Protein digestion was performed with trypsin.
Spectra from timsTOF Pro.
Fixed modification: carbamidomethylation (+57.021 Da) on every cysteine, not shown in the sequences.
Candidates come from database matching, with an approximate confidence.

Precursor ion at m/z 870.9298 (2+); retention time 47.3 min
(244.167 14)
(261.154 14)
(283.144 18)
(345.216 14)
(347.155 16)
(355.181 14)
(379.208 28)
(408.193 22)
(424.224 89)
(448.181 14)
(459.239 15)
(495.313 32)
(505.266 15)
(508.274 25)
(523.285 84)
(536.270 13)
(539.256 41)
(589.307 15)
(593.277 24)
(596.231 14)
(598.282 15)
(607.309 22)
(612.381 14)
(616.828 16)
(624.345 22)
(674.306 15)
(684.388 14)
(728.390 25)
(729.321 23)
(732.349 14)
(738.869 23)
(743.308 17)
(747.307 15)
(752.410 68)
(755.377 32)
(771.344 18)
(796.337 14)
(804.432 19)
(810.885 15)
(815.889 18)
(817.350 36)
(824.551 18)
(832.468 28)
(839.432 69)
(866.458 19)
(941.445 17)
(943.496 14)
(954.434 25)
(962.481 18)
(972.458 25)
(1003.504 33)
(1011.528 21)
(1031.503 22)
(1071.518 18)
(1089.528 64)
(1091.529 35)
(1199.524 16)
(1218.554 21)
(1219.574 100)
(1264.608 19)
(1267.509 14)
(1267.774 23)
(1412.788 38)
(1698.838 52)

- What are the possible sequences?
  LFYVESYSPFYTPK, probability 99%

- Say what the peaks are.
  244.17 y2, 345.22 y3, 408.19 internal PFY, 424.22 b3, 508.27 y4, 523.29 b4, 536.27 y9-H2O^2, 732.35 y12-NH3^2, 752.41 y6, 839.43 y7, 1071.52 y9-H2O, 1089.53 y9, 1218.55 y10

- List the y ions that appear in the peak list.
  y2, y3, y4, y6, y7, y9 and y10.

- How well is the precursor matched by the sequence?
  The theoretical value, m/z 870.9296, yields a relative error of +0.2 ppm.

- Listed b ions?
  b3 and b4.

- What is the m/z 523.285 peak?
  The peak at m/z 523.285 is the ion b4, which here means the first 4 residues (LFYV), charge 1+.